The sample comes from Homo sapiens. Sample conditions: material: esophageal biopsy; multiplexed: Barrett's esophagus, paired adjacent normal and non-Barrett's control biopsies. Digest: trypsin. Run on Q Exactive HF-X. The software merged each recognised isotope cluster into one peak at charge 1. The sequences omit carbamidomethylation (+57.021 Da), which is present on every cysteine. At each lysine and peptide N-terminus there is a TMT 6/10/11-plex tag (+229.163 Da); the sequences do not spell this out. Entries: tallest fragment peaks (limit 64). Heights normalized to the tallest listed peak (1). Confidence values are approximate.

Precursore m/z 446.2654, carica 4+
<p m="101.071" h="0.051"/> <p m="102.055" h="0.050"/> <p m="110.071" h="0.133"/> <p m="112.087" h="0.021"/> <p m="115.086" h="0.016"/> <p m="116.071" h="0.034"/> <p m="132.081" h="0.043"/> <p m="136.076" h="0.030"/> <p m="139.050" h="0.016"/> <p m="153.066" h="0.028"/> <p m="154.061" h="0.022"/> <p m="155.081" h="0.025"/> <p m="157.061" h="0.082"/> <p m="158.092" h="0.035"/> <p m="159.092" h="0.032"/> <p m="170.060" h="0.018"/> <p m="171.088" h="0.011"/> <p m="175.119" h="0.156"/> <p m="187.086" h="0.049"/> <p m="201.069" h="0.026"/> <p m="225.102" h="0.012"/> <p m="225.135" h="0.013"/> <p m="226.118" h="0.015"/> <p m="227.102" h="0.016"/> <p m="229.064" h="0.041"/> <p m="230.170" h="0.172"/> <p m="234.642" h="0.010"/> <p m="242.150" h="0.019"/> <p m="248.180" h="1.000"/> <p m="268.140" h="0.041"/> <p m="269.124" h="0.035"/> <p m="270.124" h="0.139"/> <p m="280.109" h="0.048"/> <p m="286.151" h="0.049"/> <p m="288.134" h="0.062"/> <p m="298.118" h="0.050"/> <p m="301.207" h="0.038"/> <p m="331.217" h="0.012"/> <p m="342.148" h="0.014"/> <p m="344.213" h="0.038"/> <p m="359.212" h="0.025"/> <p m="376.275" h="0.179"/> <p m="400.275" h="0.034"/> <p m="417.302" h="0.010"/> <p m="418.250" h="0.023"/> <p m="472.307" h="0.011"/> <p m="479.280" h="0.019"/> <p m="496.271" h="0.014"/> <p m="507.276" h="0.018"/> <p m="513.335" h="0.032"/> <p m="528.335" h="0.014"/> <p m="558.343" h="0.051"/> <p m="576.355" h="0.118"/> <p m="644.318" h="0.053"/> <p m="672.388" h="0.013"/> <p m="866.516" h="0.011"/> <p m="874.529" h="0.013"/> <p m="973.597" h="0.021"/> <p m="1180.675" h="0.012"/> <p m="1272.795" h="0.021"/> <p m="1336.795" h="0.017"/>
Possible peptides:
1. AVQSGHVNLKDR [0.90]
Theoretical neutral mass: 1781.0314 Da
Precursor mass error: +0.6 ppm
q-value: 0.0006
Source protein: Transcription initiation factor TFIID subunit 7 (TAF7, Q15545)
Protein positions: 31-42
Taxon: Homo sapiens
Precursor neutral mass: 1781.032 Da
What each peak is: 101.07 Q immonium, 110.07 H immonium, 112.09 R-NH3 immonium, 158.09 y1-NH3, 175.12 y1, 230.17 whole tag, 301.21 b1, 400.28 b2, 528.34 b3, 672.39 b5, 874.53 y5, 973.60 y6